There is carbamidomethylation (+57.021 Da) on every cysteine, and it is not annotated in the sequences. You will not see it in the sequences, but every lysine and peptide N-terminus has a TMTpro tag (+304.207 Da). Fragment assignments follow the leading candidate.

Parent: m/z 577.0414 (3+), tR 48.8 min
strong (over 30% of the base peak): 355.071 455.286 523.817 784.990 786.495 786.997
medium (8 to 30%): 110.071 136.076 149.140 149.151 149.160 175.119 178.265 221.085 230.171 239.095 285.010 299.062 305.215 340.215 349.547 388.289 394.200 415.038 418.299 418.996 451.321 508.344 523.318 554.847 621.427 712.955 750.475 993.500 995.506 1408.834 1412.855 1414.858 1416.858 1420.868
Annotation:
ion	m/z
tag ion	305.22
b1	418.30
y1	451.32
y2	508.34
b4++	554.85
y3	621.43
y4	750.48
Suggested sequence: LKEEIGK
P(correct): 0.60
Next best: LKEELGK (prob. 0.30)
I/L variants: identical fragment masses.
Precursor neutral mass: 1728.102 Da

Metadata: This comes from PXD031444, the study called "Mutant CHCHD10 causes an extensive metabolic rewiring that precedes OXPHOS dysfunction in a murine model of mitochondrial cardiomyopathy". The analysed material came from Mus musculus. Experimental condition: material: heart. Digestion protease: trypsin. Instrument used: Orbitrap Fusion Lumos. Fragmentation used: HCD.